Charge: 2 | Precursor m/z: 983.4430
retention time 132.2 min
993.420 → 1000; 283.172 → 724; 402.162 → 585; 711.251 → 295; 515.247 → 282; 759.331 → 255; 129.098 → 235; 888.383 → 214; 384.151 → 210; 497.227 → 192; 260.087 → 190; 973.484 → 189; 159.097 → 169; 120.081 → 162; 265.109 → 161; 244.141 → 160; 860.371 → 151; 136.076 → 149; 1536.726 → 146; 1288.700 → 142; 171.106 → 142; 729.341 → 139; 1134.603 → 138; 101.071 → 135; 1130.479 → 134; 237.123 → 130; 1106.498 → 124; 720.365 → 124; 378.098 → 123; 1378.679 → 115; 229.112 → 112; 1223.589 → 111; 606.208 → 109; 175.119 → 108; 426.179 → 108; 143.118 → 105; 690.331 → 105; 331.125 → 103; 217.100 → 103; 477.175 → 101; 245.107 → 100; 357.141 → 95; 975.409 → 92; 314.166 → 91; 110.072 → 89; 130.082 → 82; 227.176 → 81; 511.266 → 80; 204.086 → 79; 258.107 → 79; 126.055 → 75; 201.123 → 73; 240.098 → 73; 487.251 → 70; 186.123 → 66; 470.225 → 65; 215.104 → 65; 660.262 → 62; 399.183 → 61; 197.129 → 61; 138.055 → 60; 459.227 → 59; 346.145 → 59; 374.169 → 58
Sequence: SGDAAIVDMIPGKPMC[Methylthio]VES
Match probability: 0.90
Modified residues: methylthio (MMTS) blocking on C16 | Formula: C81H136N20O28S4 | Precursor error: -0.1 ppm | Bond coverage: 8 of 18 | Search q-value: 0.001 | Neutral mass: 1964.871 Da | Termini: one end was not made by the enzyme | Stretches of unproven order: S1-D3, V7-D8, P11-K13, P14-S19
Peak identities: 711.251 y6, 993.420 y9 +PGK, 1106.498 y10 +I, 260.087 b3 +SGD, 331.125 b4 +A, 402.162 b5 +A, 515.247 b6 +I, 729.341 b8 +VD, 975.409 y9-H2O, 384.151 b5-H2O, 374.169 a5, 487.251 a6, 258.107 internal-DAA, 346.145 internal-VDM, 378.098 internal-PMC[Methylthio], 459.227 internal-IVDM, 511.266 internal-PGKPM, 606.208 internal-PMC[Methylthio]VE, 660.262 internal-PGKPMC[Methylthio]

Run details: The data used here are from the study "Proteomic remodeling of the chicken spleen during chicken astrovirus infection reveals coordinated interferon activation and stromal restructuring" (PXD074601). Origin (species): Gallus gallus. Conditions of this sample: strain: specific-pathogen-free White Leghorn; material: spleen; time: 4 days post-infection. Proteins were digested with trypsin. Measurements were performed with Q Exactive as the instrument.